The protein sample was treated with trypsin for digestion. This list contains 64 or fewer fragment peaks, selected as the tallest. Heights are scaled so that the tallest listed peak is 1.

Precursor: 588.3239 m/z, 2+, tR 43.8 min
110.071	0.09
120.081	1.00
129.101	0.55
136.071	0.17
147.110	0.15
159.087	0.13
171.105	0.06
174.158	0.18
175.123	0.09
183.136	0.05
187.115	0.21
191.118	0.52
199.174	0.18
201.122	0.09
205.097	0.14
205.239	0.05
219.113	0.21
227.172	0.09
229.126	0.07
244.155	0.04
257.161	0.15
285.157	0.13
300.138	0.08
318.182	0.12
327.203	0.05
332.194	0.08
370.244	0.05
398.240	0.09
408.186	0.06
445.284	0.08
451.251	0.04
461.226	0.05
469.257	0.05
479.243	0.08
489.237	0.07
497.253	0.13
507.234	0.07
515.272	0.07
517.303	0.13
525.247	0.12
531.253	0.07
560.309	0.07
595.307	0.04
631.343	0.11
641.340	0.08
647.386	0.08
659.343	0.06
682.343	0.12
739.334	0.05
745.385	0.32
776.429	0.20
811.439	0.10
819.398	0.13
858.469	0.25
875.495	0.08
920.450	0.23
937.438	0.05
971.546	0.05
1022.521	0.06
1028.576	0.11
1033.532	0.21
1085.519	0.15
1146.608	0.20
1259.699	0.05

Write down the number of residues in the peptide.
The peptide is 11 residues long.

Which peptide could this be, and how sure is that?
FGLLNADLGQK
Confidence: very strong

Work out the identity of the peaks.
- 332.194: y3
- 560.309: y5
- 631.343: y6
- 745.385: y7
- 858.469: y8
- 971.546: y9
- 1028.576: y10
- 205.097: b2
- 318.182: b3
- 257.161: y2-H2O
- 398.240: internal-GLLN
- 120.081: F immonium

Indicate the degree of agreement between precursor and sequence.
The calculated value is m/z 588.3246, and the resulting error is -1.2 ppm.

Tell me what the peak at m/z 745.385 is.
mz=745.385; ion=y7; description=the last 7 residues (NADLGQK), charge 1+

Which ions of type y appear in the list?
y3, y5, y6, y7, y8, y9 and y10.